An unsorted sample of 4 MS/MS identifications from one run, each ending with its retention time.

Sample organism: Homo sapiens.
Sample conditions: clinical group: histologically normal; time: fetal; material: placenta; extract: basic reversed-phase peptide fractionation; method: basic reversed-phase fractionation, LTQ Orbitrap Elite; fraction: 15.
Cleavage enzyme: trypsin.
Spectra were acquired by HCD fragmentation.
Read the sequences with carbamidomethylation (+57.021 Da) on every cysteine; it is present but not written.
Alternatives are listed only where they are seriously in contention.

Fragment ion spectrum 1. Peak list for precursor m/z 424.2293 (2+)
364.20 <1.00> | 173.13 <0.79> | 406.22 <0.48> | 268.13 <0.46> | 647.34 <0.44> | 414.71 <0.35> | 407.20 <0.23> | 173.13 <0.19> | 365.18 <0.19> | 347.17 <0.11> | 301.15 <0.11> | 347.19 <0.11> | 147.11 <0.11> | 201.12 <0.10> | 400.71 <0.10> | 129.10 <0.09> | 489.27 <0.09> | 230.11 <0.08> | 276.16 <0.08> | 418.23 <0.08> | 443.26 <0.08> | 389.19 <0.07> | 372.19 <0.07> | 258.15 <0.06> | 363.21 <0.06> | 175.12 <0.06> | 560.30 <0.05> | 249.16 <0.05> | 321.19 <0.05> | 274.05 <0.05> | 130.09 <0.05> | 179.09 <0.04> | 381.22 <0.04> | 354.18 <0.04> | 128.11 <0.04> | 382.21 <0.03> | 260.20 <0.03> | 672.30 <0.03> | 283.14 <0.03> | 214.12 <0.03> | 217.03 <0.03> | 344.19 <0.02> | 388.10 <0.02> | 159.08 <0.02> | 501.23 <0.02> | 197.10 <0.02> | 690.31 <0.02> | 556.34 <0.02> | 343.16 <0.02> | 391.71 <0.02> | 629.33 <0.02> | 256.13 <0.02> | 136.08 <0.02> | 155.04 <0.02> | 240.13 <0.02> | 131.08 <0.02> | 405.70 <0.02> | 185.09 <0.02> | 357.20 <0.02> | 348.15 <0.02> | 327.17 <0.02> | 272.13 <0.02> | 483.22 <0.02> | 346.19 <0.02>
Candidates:
* TVSAAAAEK (99%)
Peak annotations: y1-H2O 129.10 | y1-NH3 130.09 | y1 147.11 | a2 173.13 | b2 201.12 | internal-AAA 214.12 | internal-SAA 230.11 | y2-H2O 258.15 | internal-AAE 272.13 | y2 276.16 | internal-SAAA 301.15 | internal-AAAE 343.16 | y3 347.19 | y4 418.23 | y5 489.27 | y6 560.30 | y7-H2O 629.33 | y7 647.34
RT: 25.2 min

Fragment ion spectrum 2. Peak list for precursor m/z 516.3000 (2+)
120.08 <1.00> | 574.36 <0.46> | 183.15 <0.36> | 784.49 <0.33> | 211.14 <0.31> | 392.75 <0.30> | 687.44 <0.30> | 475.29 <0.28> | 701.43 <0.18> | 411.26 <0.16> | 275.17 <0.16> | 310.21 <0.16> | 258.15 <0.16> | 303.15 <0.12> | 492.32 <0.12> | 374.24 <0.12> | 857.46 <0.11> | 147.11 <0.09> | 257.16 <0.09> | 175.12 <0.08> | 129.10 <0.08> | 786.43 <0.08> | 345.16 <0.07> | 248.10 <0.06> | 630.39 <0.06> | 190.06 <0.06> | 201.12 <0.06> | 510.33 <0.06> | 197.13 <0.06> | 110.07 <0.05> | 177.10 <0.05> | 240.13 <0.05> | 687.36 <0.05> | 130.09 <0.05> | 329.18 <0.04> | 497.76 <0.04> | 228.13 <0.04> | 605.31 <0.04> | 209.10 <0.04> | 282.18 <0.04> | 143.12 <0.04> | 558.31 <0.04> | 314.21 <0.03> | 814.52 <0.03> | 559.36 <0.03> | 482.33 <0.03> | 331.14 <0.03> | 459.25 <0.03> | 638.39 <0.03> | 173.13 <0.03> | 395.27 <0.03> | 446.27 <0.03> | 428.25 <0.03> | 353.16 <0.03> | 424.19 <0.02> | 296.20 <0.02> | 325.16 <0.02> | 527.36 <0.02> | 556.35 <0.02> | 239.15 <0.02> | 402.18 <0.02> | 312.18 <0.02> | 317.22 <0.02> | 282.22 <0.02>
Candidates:
* (+43.01)-GFPLVTVQK (99%)
Peak annotations: imm(F) 120.08 | y1-H2O 129.10 | y1-NH3 130.09 | y1 147.11 | internal-VT-CO 173.13 | internal-PL-CO 183.15 | internal-VT 201.12 | internal-PL 211.14 | internal-VQ 228.13 | b2 248.10 | y2-H2O 257.16 | y2-NH3 258.15 | y2 275.17 | internal-LVT-H2O 296.20 | internal-PLV 310.21 | internal-LVT 314.21 | internal-TVQ 329.18 | b3 345.16 | y3 374.24 | y7^2 392.75 | internal-PLVT 411.26 | internal-VTVQ 428.25 | y4 475.29 | internal-PLVTV 510.33 | y5-H2O 556.35 | y5 574.36 | internal-PLVTVQ 638.39 | y6 687.44 | y7 784.49
RT: 73.8 min

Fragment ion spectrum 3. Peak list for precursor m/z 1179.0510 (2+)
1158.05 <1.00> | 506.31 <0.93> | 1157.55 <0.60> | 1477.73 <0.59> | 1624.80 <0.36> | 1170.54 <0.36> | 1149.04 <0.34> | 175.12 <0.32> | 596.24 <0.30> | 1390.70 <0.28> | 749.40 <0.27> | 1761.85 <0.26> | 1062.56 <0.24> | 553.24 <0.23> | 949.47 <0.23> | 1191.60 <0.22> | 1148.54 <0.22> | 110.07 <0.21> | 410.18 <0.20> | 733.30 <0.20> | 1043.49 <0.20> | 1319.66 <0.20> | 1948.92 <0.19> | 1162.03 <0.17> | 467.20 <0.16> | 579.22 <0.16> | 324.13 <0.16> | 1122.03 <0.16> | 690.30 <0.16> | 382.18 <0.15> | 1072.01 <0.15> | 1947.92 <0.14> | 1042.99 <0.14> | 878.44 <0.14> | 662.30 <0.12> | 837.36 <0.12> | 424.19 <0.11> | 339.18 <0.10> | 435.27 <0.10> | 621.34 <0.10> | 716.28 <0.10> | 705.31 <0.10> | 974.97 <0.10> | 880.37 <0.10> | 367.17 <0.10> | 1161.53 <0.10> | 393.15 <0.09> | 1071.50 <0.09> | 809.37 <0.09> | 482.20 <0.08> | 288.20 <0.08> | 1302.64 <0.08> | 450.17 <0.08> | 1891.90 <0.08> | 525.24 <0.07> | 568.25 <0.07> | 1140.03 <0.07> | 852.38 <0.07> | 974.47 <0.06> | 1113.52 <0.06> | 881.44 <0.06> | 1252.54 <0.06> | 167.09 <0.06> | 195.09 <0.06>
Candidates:
* (+43.01)-ATGHGEHFSAQELAEQDAFLR (99%)
Peak annotations: imm(H) 110.07 | internal-GH-CO 167.09 | y1 175.12 | internal-GH 195.09 | y2 288.20 | internal-HGE 324.13 | a4 382.18 | b4 410.18 | y3 435.27 | b5 467.20 | y4 506.31 | a6 568.25 | b6 596.24 | y5 621.34 | a7 705.31 | b7 733.30 | y6 749.40 | a8 852.38 | y7 878.44 | b8 880.37 | y15^2 881.44 | y8 949.47 | y17^2 974.47 | y17^2 isotope 974.97 | y18^2 1042.99 | y18^2 isotope 1043.49 | y9 1062.56 | y19^2 1071.50 | y19^2 isotope 1072.01 | y20-NH3^2 1113.52 | y20^2 1122.03 | prec-NH3^2 1170.54 | y10 1191.60 | y11-NH3 1302.64 | y11 1319.66 | y12 1390.70 | y13 1477.73 | y14 1624.80 | y15 1761.85 | y17 1947.92 | y17 isotope 1948.92
RT: 76.0 min

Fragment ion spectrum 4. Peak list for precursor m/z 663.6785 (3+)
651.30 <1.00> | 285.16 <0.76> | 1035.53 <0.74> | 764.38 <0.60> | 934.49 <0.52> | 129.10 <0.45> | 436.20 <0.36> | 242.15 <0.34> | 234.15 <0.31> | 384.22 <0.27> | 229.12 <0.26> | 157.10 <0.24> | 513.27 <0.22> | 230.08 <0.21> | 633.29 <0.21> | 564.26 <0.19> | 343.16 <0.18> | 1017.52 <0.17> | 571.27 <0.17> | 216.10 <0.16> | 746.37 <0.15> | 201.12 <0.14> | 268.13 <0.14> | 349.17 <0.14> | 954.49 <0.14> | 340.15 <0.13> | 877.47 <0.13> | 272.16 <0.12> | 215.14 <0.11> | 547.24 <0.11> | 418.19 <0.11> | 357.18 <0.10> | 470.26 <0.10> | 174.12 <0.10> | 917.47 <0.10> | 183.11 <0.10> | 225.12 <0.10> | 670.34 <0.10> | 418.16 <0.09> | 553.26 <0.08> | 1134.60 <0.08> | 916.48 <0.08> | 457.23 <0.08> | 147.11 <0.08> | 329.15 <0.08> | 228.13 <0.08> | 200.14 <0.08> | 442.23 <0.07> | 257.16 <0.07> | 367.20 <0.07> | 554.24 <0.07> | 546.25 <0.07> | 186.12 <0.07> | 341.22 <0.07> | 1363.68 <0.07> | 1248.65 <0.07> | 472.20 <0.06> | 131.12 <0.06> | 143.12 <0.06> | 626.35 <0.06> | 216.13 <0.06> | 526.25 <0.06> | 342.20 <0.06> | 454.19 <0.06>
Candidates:
* (+43.01)-LQVELDNVTGLLSQSDSK (99%)
Peak annotations: a1 129.10 | y1 147.11 | b1 157.10 | internal-VT-H2O 183.11 | internal-QV-CO 200.14 | internal-VT 201.12 | internal-SQ 216.10 | y2-H2O 216.13 | internal-QV 228.13 | internal-VE 229.12 | internal-DN 230.08 | y2 234.15 | a2 257.16 | b2-NH3 268.13 | internal-TGL 272.16 | b2 285.16 | internal-DNV 329.15 | internal-VEL 342.20 | internal-LDN 343.16 | y3 349.17 | internal-QVE 357.18 | b3-NH3 367.20 | b3 384.22 | internal-SQSD 418.16 | y4-H2O 418.19 | y4 436.20 | internal-LDNV 442.23 | internal-VELD 457.23 | internal-QVEL 470.26 | internal-ELDN 472.20 | b4 513.27 | y5-H2O 546.25 | y5-NH3 547.24 | y5 564.26 | b5 626.35 | y6-H2O 633.29 | y6 651.30 | y7-H2O 746.37 | y7 764.38 | y8 877.47 | y9-H2O 916.48 | y9 934.49 | b8 954.49 | y10-H2O 1017.52 | y10 1035.53 | y11 1134.60 | y12 1248.65 | y13 1363.68
RT: 82.4 min